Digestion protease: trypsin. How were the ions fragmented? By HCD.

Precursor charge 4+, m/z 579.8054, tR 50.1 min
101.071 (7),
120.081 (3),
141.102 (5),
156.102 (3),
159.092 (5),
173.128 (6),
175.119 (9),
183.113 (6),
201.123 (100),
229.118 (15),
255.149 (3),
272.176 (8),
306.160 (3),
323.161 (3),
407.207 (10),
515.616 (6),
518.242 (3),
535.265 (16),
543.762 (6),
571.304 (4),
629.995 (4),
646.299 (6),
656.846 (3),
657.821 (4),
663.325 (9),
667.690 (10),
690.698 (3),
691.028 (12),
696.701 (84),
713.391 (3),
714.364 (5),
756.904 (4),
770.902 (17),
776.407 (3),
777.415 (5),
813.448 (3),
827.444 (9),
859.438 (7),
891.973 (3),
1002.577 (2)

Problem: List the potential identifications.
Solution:
  DLSLEVDRDRDLLIQQTMR [99%]

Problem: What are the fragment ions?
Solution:
| m/z | ion |
|---|---|
| 175.119 | y1 |
| 306.160 | y2 |
| 407.207 | y3 |
| 535.265 | y4 |
| 663.325 | y5 |
| 776.407 | y6 |
| 1002.577 | y8 |
| 515.616 | y12+++ |
| 629.995 | y15+++ |
| 667.690 | y16+++ |
| 696.701 | y17+++ |
| 229.118 | b2 |
| 657.821 | b11++ |
| 714.364 | b12++ |
| 770.902 | b13++ |
| 827.444 | b14++ |
| 518.242 | y4-NH3 |
| 646.299 | y5-NH3 |
| 323.161 | y5-H2O++ |
| 201.123 | a2 |
| 101.071 | imm(Q) |

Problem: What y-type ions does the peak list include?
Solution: y1, y2, y3, y4, y5, y6, y8, y12, y15, y16 and y17.

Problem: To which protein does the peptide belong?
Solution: E3 ubiquitin-protein ligase UBR5 (UBR5, O95071), residues 2239 to 2257.